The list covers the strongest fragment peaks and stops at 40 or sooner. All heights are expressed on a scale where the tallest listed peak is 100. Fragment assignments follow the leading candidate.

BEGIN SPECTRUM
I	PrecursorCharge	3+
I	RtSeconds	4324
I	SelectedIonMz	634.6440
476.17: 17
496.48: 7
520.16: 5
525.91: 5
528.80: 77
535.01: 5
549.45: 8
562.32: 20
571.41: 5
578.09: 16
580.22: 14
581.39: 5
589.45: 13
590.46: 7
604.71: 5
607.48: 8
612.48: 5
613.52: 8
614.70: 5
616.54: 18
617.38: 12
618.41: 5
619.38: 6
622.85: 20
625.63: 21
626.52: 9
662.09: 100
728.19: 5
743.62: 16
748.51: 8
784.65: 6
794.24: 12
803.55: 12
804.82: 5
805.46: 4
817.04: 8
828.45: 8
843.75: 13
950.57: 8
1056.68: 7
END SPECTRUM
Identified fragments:
662.09 y12 2+
578.09 y10 2+
743.62 y13 2+
589.45 y5
803.55 y7
794.24 y14 2+
613.52 y11 2+
571.41 y5-H2O
Likeliest peptide: TDPTYPAGFM[+15.9949]DVISIEK selected as M+2
Reliability: high, 99%
Mods: oxidation on M10
Theoretical neutral mass: 1898.8972 Da
Intensity explained: 34%
Cleavages seen: 7 of 16
Observed mass: 1900.910 Da (M+2 peak)

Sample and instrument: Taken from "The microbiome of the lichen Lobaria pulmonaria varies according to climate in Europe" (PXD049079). The sample was digested using trypsin. Spectra were acquired by CID fragmentation; the instrument was LTQ Orbitrap Elite. MS2 resolution: low (0.5 m/z tolerance).